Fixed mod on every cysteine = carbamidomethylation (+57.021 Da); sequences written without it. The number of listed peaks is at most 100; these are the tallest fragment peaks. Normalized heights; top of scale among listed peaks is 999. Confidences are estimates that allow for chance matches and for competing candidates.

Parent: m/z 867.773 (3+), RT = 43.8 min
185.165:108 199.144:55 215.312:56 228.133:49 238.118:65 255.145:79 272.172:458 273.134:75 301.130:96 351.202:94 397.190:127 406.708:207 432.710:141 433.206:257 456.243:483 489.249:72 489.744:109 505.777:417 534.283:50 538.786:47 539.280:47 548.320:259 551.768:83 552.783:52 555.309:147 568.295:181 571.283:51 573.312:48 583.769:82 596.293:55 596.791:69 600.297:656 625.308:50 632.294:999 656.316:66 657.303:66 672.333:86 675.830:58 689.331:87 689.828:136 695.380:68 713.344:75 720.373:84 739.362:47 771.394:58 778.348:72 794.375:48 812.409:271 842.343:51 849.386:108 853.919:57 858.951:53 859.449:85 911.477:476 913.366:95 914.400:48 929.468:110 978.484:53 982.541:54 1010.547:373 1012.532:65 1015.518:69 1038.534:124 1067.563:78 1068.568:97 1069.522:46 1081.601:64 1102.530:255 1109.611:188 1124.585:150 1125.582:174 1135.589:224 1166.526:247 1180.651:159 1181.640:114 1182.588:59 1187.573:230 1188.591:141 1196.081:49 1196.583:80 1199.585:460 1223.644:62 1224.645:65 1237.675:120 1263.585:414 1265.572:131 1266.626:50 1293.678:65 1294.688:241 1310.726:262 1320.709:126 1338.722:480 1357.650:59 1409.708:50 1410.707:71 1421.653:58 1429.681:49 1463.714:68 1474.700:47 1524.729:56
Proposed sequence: CRPGELVVVVAGTPPGVAGM(+15.99)TNTM(+15.99)R
Est. probability: 90%
Chemical formula: C108H185N33O35S3; Calculated monoisotopic mass: 2600.2873 Da; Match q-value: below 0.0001; Protein match: Pyruvate kinase (pykA, Q0RH54); Residues: 441-465; Organism: Frankia alni; Measured neutral mass: 2600.297 Da
Fragment ions:
632.29  y12^2
600.30  y12-CH4SO^2
456.24  b8^2
1338.72  b13
911.48  b8
1199.59  y12-CH4SO
505.78  b9^2
1263.59  y12
1010.55  b9
812.41  b7
1310.73  a13
1102.53  y11-CH4SO
1166.53  y11
406.71  b7^2
1109.61  b10
1180.65  b11
555.31  b10^2
1320.71  b13-H2O
1237.68  b12
849.39  y8-CH4SO
351.20  internal PPGV
551.77  y11-CH4SO^2
583.77  y11^2
713.34  b6
778.35  y7-CH4SO
1357.65  y14-CH4SO
1421.65  y14
842.34  y7
228.13  internal VAG

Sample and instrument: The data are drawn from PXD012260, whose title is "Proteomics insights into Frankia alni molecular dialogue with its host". Organism of origin: Frankia alni ACN14a. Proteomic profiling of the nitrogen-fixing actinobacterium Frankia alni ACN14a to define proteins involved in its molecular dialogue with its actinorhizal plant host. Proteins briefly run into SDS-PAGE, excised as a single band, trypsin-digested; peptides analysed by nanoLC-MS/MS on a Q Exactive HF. The peptides result from digestion with trypsin.